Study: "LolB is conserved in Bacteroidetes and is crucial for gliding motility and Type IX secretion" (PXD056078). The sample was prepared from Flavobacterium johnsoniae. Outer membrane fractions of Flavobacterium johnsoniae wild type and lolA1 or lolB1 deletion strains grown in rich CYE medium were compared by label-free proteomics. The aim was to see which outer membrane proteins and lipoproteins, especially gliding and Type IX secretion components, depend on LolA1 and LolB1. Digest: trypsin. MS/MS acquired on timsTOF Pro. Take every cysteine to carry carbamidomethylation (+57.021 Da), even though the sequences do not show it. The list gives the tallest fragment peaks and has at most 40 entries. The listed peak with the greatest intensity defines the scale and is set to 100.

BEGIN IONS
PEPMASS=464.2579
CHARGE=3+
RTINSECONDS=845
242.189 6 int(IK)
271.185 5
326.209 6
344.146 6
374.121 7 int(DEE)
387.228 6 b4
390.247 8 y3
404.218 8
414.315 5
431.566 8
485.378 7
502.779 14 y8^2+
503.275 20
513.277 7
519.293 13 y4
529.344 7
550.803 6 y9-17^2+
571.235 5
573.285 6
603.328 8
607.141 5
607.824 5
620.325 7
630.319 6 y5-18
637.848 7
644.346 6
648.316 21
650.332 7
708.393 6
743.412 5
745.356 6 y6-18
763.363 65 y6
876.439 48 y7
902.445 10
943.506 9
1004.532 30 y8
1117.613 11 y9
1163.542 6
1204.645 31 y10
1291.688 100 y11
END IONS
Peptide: VSSIKIDEESKR (99%)
Modifications: none
Formula: C58H103N17O22
Calculated monoisotopic mass: 1389.7464 Da
Precursor error: +4.0 ppm
Explained intensity: 65%
Cleavages seen: 8 of 11
Source protein: Transcription termination/antitermination protein NusA (nusA, A0A1M5G7I2)
Order not shown by the fragments: D7-E8, S10-R12